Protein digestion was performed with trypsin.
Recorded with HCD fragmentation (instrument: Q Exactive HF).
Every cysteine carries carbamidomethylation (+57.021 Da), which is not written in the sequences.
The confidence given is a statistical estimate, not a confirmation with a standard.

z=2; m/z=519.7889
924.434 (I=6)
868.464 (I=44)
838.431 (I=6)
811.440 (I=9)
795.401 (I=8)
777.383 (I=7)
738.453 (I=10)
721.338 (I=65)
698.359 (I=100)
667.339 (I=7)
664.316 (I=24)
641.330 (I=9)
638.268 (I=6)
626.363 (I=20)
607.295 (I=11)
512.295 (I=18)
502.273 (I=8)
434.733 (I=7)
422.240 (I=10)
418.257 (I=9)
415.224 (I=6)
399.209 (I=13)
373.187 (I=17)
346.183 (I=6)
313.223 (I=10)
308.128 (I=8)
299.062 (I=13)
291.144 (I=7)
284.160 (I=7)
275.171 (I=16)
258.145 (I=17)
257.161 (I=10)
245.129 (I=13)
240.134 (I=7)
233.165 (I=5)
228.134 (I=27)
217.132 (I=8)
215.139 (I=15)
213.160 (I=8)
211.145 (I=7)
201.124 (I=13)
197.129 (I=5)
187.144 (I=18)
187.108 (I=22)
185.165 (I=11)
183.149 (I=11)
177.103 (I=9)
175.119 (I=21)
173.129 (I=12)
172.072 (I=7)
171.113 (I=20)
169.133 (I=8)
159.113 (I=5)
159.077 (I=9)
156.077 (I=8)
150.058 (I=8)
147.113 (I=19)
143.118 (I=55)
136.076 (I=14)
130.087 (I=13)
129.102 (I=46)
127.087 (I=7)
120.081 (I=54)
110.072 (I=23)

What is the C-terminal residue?
Arginine [R].

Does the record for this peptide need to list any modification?
No, nothing to report.

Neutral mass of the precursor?
Evaluating 2 × (m/z − 1.00728) gives 1037.563 Da.

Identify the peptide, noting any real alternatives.
GLGIGEISHR
Confidence: 0.99

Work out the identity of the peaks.
175.119 = y(1) | 399.209 = y(3) | 512.295 = y(4) | 641.330 = y(5) | 698.359 = y(6) | 811.440 = y(7) | 868.464 = y(8) | 434.733 = y(8) 2+ | 171.113 = b(2) | 228.134 = b(3) | 143.118 = a(2) | 110.072 = H immonium

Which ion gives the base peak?
The peak at m/z 698.359 is assigned to y(6), which represents the last 6 residues (GEISHR), charge 1+.

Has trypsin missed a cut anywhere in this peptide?
It has none.

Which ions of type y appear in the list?
y1, y3, y4, y5, y6, y7 and y8.

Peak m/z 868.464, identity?
What appears at m/z 868.464 is y(8), namely the last 8 residues (GIGEISHR), charge 1+.